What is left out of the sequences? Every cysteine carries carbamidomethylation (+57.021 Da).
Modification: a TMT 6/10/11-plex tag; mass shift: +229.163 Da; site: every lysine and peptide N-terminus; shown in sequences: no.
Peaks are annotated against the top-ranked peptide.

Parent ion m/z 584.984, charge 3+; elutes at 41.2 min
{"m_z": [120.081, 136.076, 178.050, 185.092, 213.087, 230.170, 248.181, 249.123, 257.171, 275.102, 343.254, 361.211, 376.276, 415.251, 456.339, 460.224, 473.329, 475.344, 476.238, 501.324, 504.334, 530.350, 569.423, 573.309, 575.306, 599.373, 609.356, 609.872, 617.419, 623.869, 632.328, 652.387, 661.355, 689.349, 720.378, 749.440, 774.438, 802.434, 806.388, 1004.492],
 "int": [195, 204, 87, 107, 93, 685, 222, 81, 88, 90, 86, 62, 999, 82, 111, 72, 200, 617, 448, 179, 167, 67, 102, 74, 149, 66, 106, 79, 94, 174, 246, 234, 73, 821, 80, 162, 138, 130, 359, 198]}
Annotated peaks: 376.276 = y1, 504.334 = y2, 617.419 = y3, 415.251 = b2, 806.388 = b5, 120.081 = F immonium, 230.170 = intact tag
Best match: NAFEDMAQLQK - 99%
Mods: only the fixed ones
Intensity explained: 31%
Cleavages seen: 5 of 10
Taxon: Rattus norvegicus
Precursor neutral mass: 1751.930 Da
Order not shown by the fragments: N1-A2, F3-D5, M6-Q8

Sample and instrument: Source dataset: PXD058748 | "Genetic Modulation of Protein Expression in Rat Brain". Sample source (organism): Rattus norvegicus. Sample conditions: material: whole brain. Digest: trypsin. Recorded with HCD fragmentation (instrument: Orbitrap Fusion).